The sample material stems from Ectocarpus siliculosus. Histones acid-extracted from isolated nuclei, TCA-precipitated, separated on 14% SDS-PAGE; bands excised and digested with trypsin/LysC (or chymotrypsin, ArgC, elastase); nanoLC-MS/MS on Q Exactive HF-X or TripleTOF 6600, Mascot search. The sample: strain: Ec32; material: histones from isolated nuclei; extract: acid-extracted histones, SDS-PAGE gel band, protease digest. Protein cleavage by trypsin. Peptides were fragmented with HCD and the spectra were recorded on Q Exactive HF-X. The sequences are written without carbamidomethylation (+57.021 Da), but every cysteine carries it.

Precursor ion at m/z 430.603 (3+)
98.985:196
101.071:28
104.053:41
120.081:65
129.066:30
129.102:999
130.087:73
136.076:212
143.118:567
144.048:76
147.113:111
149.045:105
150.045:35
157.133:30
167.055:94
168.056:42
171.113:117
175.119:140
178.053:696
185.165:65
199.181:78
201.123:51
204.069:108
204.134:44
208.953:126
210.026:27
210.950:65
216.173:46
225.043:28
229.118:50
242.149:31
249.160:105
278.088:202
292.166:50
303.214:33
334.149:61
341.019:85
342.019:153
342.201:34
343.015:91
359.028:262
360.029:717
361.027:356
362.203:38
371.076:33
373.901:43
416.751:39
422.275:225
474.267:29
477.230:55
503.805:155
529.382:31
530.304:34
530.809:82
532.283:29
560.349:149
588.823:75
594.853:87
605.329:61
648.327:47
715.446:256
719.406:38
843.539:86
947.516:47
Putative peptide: GILYKGEIIKR
ID confidence: 99%
Modified residues: none
Backbone bonds with an ion: 7 of 10
Source protein: Large ribosomal subunit protein uL6c (rpl6, D1J738)
Residues: 161-171
Species: Ectocarpus siliculosus
Order not shown by the fragments: G1-I2, G6-E7
Fragment annotation:
  143.118 a2
  715.446 y6
  422.275 y7^2
  136.076 immonium Y
  503.805 y8^2
  560.349 y9^2
  175.119 y1
  171.113 b2
  843.539 y7
  373.901 y9^3
  303.214 y2
  529.382 y4